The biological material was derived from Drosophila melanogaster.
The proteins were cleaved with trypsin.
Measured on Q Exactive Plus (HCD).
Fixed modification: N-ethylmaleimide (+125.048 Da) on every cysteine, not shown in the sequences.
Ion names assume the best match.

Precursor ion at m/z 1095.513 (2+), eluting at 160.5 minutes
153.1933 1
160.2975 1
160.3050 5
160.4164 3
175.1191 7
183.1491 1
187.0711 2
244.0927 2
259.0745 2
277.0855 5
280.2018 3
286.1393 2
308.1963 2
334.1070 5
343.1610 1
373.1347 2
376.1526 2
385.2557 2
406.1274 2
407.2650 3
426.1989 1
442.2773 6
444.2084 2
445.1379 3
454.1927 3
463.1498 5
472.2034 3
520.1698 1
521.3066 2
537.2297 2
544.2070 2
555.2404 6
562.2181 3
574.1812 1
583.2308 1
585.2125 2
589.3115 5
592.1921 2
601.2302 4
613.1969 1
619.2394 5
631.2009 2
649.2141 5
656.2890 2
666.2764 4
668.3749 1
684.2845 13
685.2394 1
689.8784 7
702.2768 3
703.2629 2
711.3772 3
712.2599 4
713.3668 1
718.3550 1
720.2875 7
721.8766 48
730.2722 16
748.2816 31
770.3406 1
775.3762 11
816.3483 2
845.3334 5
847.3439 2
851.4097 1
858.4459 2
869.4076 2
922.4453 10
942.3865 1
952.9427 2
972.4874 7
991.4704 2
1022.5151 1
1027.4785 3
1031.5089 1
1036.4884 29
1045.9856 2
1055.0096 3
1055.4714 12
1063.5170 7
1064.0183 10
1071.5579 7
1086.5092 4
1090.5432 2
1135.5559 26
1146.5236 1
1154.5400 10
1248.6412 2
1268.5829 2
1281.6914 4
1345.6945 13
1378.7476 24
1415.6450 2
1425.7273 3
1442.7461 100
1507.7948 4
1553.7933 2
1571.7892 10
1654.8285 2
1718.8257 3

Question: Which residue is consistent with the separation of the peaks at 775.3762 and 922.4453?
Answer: gap=147.0691; residue=phenylalanine (F); residue mass=147.0684

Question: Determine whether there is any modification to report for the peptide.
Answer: Yes, the following: oxidation on M6 and oxidation on M16.

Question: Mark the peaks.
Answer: y13 1442.7461, y13^2+ 721.8766, b7 748.2816, y9 1036.4884, y10 1135.5559, y13-64 1378.7476, b7-18 730.2722, y12 1345.6945, b7-64 684.2845, b10 1055.4714, y7 775.3762, precursor-64^2+ M+1 1064.0183, y8 922.4453, b11 1154.5400, y14 1571.7892, a7 720.2875, y13-64^2+ 689.8784, y1 175.1191, precursor-64^2+ 1063.5170, y9-64 972.4874, y10-64 1071.5579, y4 442.2773, b6-64 555.2404, b6 619.2394, b8 845.3334, internal GEM(ox) 334.1070, internal EM(ox) 277.0855, internal EGEM(ox) 463.1498, y5 589.3115, y14-64 1507.7948, b6-18 601.2302, y12-64 1281.6914, precursor-18^2+ 1086.5092, internal PPIV 407.2650, y15 1718.8257, b5-18 454.1927, y13-17 1425.7273, b5 472.2034, y7-64 711.3772, a10 1027.4785, internal PPI 308.1963, y8-64 858.4459, b3 286.1393, b10-64 991.4704, y15-64 1654.8285, internal GEGE 373.1347, y11 1248.6412, internal GEG 244.0927, internal GE 187.0711, b11-64 1090.5432, internal EM(ox)-18 259.0745, y3 385.2557, internal PPIVN 521.3066, y19^2+ 1045.9856, b12 1268.5829, y17^2+ 952.9427, internal EM(ox)E 406.1274, b13 1415.6450, a5 444.2084, internal PPIVNF 668.3749, y15-17^2+ 851.4097, y13-17^2+ 713.3668, b4 343.1610, b9 942.3865, y6 718.3550

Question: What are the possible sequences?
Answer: VGEGEM(ox)EPPIVNFGEM(ox)GPIR, probability 99%

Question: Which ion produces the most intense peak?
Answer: At m/z 1442.7461 the ion is y13, which denotes the last 13 residues (PPIVNFGEMGPIR), charge 1+.